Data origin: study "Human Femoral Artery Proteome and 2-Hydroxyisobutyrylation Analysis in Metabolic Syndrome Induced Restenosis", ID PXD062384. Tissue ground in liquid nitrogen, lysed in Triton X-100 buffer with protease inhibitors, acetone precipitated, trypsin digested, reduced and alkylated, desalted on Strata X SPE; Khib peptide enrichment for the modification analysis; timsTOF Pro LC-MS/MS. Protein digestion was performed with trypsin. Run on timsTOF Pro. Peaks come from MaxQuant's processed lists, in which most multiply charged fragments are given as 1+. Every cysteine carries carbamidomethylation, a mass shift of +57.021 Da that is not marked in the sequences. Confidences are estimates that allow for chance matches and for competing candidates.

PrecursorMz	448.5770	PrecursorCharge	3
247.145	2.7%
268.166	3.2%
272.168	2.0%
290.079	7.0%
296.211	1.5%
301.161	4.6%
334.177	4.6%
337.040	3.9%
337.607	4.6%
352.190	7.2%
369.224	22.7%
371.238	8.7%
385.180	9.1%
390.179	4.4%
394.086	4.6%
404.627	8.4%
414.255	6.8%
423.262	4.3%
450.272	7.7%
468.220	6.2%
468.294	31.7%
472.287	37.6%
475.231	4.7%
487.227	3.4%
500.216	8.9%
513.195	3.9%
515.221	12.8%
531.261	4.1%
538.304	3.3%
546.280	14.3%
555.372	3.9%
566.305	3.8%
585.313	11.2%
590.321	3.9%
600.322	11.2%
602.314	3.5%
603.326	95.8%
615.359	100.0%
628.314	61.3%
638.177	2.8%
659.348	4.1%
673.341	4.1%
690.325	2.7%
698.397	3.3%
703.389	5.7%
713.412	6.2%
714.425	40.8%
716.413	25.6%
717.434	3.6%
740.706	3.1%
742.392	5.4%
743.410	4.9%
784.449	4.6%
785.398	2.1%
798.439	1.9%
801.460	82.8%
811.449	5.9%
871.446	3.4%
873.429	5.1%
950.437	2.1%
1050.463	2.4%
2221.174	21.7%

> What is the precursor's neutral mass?
1342.709 Da, where the mass equals 3 times (m/z − 1.00728).

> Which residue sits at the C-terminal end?
Arginine (R).

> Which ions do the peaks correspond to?
- 603.326: y5
- 628.314: b5
- 472.287: y4
- 716.413: y6
- 515.221: b4
- 585.313: b10^2+
- 500.216: CEPI internal
- 371.238: y3
- 390.179: a3
- 698.397: y6-H2O
- 272.168: y2

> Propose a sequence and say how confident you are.
* KCEPIIMTVPR (0.99)

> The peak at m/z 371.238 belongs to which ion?
At m/z 371.238: y3, corresponding to the last 3 residues (VPR), charge 1+.

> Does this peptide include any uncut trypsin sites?
It contains 1, located after K1.

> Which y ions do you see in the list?
y2, y3, y4, y5 and y6.